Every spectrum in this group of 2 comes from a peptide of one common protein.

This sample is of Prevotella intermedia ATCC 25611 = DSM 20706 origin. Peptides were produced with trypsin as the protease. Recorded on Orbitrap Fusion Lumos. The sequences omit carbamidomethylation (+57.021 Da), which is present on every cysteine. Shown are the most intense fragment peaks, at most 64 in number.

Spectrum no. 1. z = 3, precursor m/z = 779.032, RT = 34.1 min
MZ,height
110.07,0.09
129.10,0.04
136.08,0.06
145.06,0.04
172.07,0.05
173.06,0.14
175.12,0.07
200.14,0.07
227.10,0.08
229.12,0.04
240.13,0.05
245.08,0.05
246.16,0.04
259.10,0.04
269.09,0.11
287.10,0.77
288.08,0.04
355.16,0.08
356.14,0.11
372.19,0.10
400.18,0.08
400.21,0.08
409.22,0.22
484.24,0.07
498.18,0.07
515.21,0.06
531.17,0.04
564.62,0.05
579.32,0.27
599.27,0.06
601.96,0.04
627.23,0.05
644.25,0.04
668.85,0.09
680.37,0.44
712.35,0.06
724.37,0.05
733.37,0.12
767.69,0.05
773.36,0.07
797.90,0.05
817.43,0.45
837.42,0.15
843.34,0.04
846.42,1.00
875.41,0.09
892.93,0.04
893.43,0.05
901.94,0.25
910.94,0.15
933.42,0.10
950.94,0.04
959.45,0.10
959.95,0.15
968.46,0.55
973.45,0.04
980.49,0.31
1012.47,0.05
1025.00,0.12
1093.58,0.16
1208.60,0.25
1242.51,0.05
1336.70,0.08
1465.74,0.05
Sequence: DGNIDEPEEKDLYHTGIYAR
Conf.: 99%
Could also be: none
Fragment ions: 175.12 -> y_1, 246.16 -> y_2, 409.22 -> y_3, 579.32 -> y_5, 680.37 -> y_6, 817.43 -> y_7, 980.49 -> y_8, 1093.58 -> y_9, 1208.60 -> y_10, 1336.70 -> y_11, 668.85 -> y_11 2+, 1465.74 -> y_12, 733.37 -> y_12 2+, 797.90 -> y_13 2+, 846.42 -> y_14 2+, 910.94 -> y_15 2+, 968.46 -> y_16 2+, 1025.00 -> y_17 2+, 173.06 -> b_2, 287.10 -> b_3, 400.18 -> b_4, 515.21 -> b_5, 644.25 -> b_6, 1242.51 -> b_11, 400.21 -> y_7-H2O 2+, 724.37 -> y_12-H2O 2+, 837.42 -> y_14-H2O 2+, 901.94 -> y_15-H2O 2+, 959.45 -> y_16-H2O 2+, 959.95 -> y_16-NH3 2+, 269.09 -> b_3-H2O, 498.18 -> b_5-NH3, 627.23 -> b_6-NH3, 145.06 -> a_2, 259.10 -> a_3, 372.19 -> a_4, 773.36 -> precursor-NH3 3+, 172.07 -> GN internal, 227.10 -> EP internal, 229.12 -> ID internal, 245.08 -> DE internal, 356.14 -> EPE internal, 484.24 -> PEEK internal, 599.27 -> PEEKD internal, 712.35 -> PEEKDL internal, 110.07 -> imm. H, 136.08 -> imm. Y

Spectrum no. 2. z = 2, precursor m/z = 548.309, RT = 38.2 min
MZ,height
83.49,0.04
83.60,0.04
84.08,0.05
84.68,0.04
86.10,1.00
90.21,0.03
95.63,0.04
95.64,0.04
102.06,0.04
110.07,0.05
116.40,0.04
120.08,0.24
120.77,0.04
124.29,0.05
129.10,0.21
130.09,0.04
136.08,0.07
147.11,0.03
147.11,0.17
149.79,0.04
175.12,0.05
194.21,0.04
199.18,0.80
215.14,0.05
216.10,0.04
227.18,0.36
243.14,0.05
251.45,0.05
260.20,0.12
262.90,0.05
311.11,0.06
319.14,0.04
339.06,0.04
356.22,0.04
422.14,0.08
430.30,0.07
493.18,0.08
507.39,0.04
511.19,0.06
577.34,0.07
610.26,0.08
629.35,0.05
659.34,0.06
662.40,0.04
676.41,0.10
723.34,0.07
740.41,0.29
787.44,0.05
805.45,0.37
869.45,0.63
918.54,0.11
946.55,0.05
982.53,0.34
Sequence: ILEYM(+15.99)AVLK
Conf.: 99%
Could also be: none
Fragment ions: 147.11 -> y_1, 260.20 -> y_2, 430.30 -> y_4, 577.34 -> y_5, 740.41 -> y_6, 869.45 -> y_7, 982.53 -> y_8, 227.18 -> b_2, 356.22 -> b_3, 129.10 -> y_1-H2O, 130.09 -> y_1-NH3, 676.41 -> y_6-CH4SO, 805.45 -> y_7-CH4SO, 918.54 -> y_8-CH4SO, 199.18 -> a_2, 215.14 -> LE-CO internal, 243.14 -> LE internal, 311.11 -> YM(+15.99) internal, 511.19 -> EYM(+15.99)A internal, 84.08 -> imm. K-NH3, 86.10 -> imm. L/I, 102.06 -> imm. E, 136.08 -> imm. Y

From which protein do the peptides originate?
Lon protease (lon, A0A2M8TTH5).

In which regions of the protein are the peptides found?
DGNIDEPEEKDLYHTGIYAR (75-94), ILEYMAVLK (357-365).

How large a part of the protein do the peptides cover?
29 of its 824 residues (4%).